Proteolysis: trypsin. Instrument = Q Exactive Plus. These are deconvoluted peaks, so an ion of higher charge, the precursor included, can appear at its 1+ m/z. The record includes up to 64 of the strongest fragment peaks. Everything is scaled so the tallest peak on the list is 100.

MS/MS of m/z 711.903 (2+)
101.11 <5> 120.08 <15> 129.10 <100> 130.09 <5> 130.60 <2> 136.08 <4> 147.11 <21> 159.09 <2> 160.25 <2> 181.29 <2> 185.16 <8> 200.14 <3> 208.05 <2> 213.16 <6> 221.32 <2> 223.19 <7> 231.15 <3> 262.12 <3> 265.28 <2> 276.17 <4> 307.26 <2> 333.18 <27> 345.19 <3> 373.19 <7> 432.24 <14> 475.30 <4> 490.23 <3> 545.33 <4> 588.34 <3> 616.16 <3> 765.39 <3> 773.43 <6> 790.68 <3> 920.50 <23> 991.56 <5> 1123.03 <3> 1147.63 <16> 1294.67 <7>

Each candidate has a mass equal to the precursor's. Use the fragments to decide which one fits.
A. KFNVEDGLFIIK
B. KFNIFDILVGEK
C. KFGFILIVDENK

Final answer: B, KFNIFDILVGEK. b and y ions that find a matching peak: 3 for A, 10 for B and 3 for C.

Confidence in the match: confident, 99%
Assigned peaks:
129.10 y1-H2O
333.18 y3
920.50 y8
147.11 y1
1147.63 y10
120.08 imm. F
432.24 y4
185.16 LV-CO internal
373.19 b3-NH3
773.43 y7
213.16 LV internal
130.09 y1-NH3
101.11 a1
991.56 b8
276.17 b2
545.33 y5
765.39 b6
262.12 FN internal
490.23 NIFD internal